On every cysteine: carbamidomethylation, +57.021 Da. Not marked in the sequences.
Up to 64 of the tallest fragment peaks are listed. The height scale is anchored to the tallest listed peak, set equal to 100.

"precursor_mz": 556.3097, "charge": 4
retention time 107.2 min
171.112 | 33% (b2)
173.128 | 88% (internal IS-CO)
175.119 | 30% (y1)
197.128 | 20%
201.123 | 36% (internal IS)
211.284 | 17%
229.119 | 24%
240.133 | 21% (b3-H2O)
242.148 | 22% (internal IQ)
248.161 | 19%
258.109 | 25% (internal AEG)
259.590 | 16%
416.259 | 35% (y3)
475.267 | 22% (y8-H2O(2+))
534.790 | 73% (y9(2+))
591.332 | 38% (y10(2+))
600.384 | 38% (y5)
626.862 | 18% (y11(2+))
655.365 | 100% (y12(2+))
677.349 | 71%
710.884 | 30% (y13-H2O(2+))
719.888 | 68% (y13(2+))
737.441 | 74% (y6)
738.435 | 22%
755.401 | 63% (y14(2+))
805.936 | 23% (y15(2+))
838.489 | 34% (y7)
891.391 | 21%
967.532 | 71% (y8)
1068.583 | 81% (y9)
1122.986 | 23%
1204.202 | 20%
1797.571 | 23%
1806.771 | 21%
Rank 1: GISLIQTAEGALTETHAILQR 99%
Formula: C96H164N28O32
Theoretical neutral mass: 2221.2066 Da
Precursor mass error: +1.4 ppm
Bonds covered: 14 of 20
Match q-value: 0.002
Protein: Flagellin (hag, P02968)
Species: Bacillus subtilis
Observed mass: 2221.210 Da
Specificity: one end was not made by the enzyme
Residues the ladder does not order: G1-I2, S3-Q6, A17-I18, L19-Q20

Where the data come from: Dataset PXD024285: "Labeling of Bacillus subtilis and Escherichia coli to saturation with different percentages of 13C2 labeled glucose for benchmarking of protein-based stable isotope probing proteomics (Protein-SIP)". Organisms in this study: Escherichia coli and Bacillus subtilis subsp. subtilis 6051-HGW. Digested with trypsin. Measured on Q Exactive Plus (HCD).